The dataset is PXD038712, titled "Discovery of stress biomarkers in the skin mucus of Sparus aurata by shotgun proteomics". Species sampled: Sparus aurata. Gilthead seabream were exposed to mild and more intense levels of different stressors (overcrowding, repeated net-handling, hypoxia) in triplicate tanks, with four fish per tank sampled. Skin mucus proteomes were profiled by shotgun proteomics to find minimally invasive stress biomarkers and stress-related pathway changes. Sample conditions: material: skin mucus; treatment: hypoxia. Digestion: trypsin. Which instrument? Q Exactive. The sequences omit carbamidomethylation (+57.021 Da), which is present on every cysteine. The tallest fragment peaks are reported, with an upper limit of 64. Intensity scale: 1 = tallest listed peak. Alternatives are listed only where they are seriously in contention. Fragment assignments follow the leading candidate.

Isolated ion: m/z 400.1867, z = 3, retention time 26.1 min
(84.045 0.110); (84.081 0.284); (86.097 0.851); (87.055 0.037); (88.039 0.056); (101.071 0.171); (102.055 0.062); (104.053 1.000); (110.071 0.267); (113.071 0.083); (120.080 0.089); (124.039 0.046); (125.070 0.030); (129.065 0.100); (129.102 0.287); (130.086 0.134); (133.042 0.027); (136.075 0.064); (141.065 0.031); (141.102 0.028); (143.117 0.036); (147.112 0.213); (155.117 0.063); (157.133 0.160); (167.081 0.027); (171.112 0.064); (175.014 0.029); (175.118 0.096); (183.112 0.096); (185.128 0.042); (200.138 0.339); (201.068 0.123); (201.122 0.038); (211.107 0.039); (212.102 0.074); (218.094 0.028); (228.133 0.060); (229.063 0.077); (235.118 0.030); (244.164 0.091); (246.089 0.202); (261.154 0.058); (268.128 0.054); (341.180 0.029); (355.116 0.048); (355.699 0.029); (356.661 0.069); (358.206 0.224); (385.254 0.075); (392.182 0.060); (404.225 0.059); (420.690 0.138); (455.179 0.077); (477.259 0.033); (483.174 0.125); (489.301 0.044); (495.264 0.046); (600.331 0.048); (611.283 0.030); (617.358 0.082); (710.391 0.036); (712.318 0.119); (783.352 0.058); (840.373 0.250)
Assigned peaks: 84.081 (imm(K-NH3)), 86.097 (imm(L/I)), 87.055 (imm(N)), 101.071 (GA-CO internal), 104.053 (imm(M)), 110.071 (imm(H)), 129.065 (GA internal), 129.102 (y1-H2O), 130.086 (y1-NH3), 133.042 (imm(C(cam))), 143.117 (IG-CO internal), 147.112 (y1), 171.112 (IG internal), 200.138 (NI-CO internal), 212.102 (PN internal), 218.094 (a2), 228.133 (NI internal), 229.063 (b2-NH3), 235.118 (HP internal), 246.089 (b2), 261.154 (y2), 341.180 (y3-NH3), 355.116 (GCH internal), 356.661 (y6++), 358.206 (y3), 392.182 (y7++), 420.690 (y8++), 495.264 (y4), 712.318 (y6), 783.352 (y7), 840.373 (y8)
Shortlist:
#1 MNIGAGCHPNK	99%
Theoretical neutral mass: 1197.5383 Da
Mass error: -0.0 ppm
Backbone bonds with an ion: 8 of 10
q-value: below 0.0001
Taxon: Sparus aurata
Order not fixed by the main ion series: M1-N2, G6-C7